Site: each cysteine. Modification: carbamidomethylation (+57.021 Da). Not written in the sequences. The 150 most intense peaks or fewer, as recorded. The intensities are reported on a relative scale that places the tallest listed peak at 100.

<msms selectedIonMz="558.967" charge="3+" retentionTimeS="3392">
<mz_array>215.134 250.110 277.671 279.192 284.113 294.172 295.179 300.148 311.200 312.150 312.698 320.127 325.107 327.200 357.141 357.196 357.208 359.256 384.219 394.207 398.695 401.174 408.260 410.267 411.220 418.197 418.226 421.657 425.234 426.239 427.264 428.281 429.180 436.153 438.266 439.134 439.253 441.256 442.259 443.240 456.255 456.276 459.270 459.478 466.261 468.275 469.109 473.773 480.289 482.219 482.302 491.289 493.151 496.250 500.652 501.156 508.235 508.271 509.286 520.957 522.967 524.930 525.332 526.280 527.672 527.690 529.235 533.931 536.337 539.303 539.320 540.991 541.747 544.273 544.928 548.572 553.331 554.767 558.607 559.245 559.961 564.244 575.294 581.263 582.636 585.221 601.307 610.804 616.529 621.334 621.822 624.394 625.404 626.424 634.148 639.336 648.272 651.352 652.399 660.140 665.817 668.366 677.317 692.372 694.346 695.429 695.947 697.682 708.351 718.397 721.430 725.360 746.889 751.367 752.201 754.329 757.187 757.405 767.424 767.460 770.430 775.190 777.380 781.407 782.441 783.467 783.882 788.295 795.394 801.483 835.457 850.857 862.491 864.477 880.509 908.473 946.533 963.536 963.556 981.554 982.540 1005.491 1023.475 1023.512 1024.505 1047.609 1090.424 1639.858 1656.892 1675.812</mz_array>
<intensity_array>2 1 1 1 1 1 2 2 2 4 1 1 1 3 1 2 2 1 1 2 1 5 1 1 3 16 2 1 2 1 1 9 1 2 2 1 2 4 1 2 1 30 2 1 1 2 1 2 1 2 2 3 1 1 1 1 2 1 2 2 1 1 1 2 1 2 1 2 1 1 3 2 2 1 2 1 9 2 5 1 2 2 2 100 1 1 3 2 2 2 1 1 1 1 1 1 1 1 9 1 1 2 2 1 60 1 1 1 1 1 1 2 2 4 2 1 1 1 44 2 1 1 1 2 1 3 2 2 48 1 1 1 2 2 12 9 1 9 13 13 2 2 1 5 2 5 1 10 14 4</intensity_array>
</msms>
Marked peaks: y3 = 418.20, y4 = 581.26, y5 = 694.35, y6 = 795.39, y7 = 908.47, y8 = 1023.51, b3 = 357.21, b4 = 456.28, b5 = 553.33, b6 = 652.40, b7 = 767.42, b7^2+ = 384.22, b8 = 880.51, b9 = 981.55, y3-17 = 401.17, y4-17 = 564.24, y5-17 = 677.32, y6-18 = 777.38, y8-18 = 1005.49, y10-18^2+ = 601.31, y12-18^2+ = 708.35, b4-18 = 438.27, b4-17 = 439.25, b8-18 = 862.49, b9-18 = 963.56, b10-17^2+ = 539.30, a4 = 428.28, a5 = 525.33, int(DVPV) = 411.22, int(LDVP) = 425.23, int(PVDLT) = 526.28, int(LDVP) iso1 = 426.24
Best match: KLDVPVDLTLYNER
ID confidence: 99%
Molecular formula: C75H123N19O24
Theoretical neutral mass: 1673.8988 Da
Intensity explained: 65%
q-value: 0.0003
Measured neutral mass: 1673.879 Da
Termini: one end was not made by the enzyme
Order not shown by the fragments: K1-D3, N12-R14

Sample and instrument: The peptides come from proteins digested with trypsin.